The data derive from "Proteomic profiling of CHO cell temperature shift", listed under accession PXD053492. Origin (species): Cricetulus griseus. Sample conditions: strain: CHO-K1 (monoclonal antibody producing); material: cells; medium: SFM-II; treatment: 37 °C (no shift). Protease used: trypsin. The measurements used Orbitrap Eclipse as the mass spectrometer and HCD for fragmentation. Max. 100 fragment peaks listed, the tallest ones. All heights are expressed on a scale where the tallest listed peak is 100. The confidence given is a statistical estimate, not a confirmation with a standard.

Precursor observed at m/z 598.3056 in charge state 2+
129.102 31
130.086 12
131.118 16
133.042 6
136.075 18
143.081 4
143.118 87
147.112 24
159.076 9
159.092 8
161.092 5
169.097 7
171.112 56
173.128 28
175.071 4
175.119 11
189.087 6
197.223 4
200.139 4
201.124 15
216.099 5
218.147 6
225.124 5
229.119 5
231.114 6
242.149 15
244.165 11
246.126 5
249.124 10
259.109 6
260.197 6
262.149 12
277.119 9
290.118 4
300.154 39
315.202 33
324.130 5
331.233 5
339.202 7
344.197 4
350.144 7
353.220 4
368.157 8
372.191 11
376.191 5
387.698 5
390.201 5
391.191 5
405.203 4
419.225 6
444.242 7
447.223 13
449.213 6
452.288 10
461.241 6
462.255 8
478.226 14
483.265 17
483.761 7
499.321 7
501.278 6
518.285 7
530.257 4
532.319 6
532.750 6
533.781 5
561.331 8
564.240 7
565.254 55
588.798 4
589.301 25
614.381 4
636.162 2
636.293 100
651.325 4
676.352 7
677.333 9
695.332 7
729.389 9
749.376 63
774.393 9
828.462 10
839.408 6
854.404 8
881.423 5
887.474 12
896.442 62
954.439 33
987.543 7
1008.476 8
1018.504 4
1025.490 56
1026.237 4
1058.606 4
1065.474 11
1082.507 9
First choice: AVEFLASSESR
Assignment confidence: 90%
Modified residues: none
Molecular formula: C51H82N14O19
Calculated monoisotopic mass: 1194.5881 Da
Backbone bonds with an ion: 9 of 10
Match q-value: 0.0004
Fragment matches:
| m/z | ion |
|---|---|
| 143.12 | a2 |
| 159.08 | internal AS |
| 171.11 | b2 |
| 175.07 | internal SS |
| 175.12 | y1 |
| 201.12 | internal VE-CO |
| 229.12 | internal VE |
| 249.12 | internal EF-CO |
| 259.11 | internal EF-H2O |
| 262.15 | y2 |
| 277.12 | internal EF |
| 300.15 | b3 |
| 372.19 | internal EFL-H2O |
| 390.20 | internal EFL |
| 391.19 | y3 |
| 419.23 | a4 |
| 447.22 | b4 |
| 461.24 | internal EFLA |
| 478.23 | y4 |
| 565.25 | y5 |
| 589.30 | parent-H2O 2+ |
| 636.29 | y6 |
| 749.38 | y7 |
| 896.44 | y8 |
| 1008.48 | y9-NH3 |
| 1025.49 | y9 |